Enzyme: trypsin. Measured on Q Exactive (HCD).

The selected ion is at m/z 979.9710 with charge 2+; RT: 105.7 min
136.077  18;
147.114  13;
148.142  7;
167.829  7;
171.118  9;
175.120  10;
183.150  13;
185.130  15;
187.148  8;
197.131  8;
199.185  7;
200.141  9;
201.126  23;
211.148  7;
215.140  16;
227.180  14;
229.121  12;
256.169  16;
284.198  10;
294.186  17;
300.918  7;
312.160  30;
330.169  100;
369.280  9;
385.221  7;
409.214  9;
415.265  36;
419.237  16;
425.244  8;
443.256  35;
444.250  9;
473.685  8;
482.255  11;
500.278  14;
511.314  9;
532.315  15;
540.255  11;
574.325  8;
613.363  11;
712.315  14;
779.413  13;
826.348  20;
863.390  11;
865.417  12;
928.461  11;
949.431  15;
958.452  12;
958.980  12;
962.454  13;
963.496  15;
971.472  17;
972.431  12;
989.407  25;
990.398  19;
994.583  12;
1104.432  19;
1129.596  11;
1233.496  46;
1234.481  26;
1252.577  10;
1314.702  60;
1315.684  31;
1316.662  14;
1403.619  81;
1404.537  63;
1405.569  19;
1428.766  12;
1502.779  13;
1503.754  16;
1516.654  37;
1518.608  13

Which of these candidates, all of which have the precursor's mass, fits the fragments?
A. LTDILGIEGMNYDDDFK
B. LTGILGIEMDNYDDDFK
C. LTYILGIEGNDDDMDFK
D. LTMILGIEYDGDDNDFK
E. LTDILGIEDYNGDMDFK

Option E, LTDILGIEDYNGDMDFK. In terms of matched b and y ions, the counts are 10 for A, 5 for B, 5 for C, 4 for D and 13 for E.

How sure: 99%
Fragment matches: 136.077 is imm Y | 147.114 is y1+ | 187.148 is a2+ | 197.131 is b2-H2O+ | 215.140 is b2+ | 284.198 is int(ILG) | 294.186 is y2+ | 312.160 is b3-H2O+ | 330.169 is b3+ | 409.214 is y3+ | 425.244 is b4-H2O+ | 443.256 is b4+ | 540.255 is y4+ | 613.363 is b6+ | 712.315 is y6+ | 826.348 is y7+ | 971.472 is precursor-NH3++ | 989.407 is y8+ | 1104.432 is y9+ | 1233.496 is y10+ | 1403.619 is y12+ | 1516.654 is y13+